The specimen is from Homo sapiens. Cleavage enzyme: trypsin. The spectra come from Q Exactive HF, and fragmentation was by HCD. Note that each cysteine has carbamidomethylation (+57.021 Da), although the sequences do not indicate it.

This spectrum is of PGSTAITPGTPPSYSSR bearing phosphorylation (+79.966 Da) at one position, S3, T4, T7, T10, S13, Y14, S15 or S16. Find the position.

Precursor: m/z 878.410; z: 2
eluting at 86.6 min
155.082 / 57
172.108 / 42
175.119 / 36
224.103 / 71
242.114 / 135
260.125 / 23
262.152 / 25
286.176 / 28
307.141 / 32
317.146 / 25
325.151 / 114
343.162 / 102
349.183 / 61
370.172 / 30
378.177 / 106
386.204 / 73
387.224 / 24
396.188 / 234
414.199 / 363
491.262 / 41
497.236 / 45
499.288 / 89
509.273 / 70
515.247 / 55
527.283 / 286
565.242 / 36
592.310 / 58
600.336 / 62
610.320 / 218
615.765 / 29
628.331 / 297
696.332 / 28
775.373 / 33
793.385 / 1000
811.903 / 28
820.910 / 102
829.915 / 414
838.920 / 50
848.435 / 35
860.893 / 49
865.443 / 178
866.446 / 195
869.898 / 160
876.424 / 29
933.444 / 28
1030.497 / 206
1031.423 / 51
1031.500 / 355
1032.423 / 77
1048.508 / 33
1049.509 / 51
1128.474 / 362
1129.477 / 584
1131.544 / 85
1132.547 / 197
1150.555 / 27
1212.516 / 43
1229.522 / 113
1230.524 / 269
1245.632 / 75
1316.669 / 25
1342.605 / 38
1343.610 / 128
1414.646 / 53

Ion(s) b7 at 628.331, y9 at 1031.423 and y10 at 1128.474: match for T10, no match for T7. Placement on T10 fits y6 at 696.332 and y7 at 793.385; placement on S13 does not. The observation of y6 at 696.332 and y7 at 793.385 is consistent with T10 and inconsistent with Y14. The site is T10, and the peptide is written PGSTAITPGT[Phospho]PPSYSSR.

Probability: 0.90
Peak assignments: y7 at 793.385, b5 at 414.199, y10 at 1128.474, b7 at 628.331, b6 at 527.283, b5-H2O at 396.188, b7-H2O at 610.320, y10-H3PO4 at 1030.497, b10-H3PO4 isotope at 866.446, b10-H3PO4 at 865.443, b3 at 242.114, b4-H2O at 325.151, y11 at 1229.522, b4 at 343.162, a6 at 499.288, y11-H3PO4 at 1131.544, a5 at 386.204, b3-H2O at 224.103, b6-H2O at 509.273, a7 at 600.336, y3 at 349.183, b2 at 155.082, y9 at 1031.423, y12 at 1342.605, y1 at 175.119, y7-H2O at 775.373, y8-H3PO4 at 876.424, int TAI at 286.176, y6 at 696.332, y9-H3PO4 at 933.444, int GSTA at 317.146, y2 at 262.152, int TAIT at 387.224, int STA at 260.125